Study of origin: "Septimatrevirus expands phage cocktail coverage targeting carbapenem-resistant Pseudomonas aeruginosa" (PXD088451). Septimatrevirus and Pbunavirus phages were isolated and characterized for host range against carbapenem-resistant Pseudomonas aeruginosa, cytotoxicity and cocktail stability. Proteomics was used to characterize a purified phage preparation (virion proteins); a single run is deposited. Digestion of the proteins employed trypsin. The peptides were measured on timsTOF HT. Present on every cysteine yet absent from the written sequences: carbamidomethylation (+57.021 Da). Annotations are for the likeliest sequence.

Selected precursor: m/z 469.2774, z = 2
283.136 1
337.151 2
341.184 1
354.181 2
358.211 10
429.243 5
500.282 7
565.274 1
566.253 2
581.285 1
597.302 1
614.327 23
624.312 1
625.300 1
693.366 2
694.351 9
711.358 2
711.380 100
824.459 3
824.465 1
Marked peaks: 341.184 y3-NH3, 358.211 y3, 429.243 y4, 500.282 y5, 565.274 internal PNAAPN, 597.302 y6-NH3, 614.327 y6, 694.351 y7-NH3, 711.380 y7, 824.465 y8
Proposed sequence: LLPNAAPNK
P(correct): 99%
Not ruled out: none in contention
Molecular formula: C42H72N12O12
Precursor mass error: +1.0 ppm
Intensity explained: 90%
Observed mass: 936.540 Da
Order not shown by the fragments: P7-K9